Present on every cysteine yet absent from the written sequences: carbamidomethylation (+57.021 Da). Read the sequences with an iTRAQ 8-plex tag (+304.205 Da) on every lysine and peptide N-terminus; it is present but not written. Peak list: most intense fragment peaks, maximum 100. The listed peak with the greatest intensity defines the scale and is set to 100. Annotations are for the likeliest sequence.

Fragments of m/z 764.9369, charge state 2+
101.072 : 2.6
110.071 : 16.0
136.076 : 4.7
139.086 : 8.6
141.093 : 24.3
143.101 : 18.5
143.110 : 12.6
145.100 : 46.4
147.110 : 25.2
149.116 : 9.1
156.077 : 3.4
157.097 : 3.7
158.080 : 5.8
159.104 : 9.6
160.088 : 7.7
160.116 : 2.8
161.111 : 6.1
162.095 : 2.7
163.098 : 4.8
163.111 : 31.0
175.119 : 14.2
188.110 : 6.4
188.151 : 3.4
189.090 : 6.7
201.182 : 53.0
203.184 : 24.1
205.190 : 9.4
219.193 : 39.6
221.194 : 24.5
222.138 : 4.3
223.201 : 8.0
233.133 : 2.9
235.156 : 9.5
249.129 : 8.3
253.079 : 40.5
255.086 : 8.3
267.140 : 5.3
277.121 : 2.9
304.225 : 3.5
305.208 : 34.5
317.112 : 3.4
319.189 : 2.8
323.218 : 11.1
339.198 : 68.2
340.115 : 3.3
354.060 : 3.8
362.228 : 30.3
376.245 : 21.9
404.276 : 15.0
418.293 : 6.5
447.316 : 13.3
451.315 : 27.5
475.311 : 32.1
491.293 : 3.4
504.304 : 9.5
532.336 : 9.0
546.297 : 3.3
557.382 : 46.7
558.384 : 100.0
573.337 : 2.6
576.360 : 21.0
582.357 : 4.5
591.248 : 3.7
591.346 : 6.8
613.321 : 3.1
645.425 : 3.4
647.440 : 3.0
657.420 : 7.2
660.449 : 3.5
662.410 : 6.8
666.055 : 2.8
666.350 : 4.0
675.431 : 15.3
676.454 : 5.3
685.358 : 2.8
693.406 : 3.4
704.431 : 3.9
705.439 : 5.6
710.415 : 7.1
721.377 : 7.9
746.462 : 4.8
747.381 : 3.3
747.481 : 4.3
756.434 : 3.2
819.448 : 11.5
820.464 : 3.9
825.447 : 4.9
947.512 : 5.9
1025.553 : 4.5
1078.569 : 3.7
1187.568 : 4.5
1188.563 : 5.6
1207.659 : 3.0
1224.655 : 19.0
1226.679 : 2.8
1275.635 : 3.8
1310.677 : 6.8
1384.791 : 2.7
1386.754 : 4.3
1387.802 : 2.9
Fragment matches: {"y1": 451.32, "y2": 582.36, "y3": 710.42, "y4": 825.45, "y6": 1025.55, "b1": 376.25, "b2": 504.30, "b3": 591.35, "b4": 704.43, "b5": 819.45, "b6": 947.51, "b7": 1078.57, "b3-H2O": 573.34, "p-NH3²⁺": 756.43, "immonium Q": 101.07}
Plausible peptides:
- AQSIDQMK: 90%
Modifications: only the fixed ones
Formula: C51[13C]14H113N17[15N]2O20S
Monoisotopic mass: 1527.8540 Da
Mass error: +3.4 ppm
Matched intensity: 10%
Residues the ladder does not order: none

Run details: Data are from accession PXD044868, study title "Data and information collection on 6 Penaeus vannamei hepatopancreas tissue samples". Sample species: Penaeus vannamei. Digestion was done with trypsin. The data come from Q Exactive HF.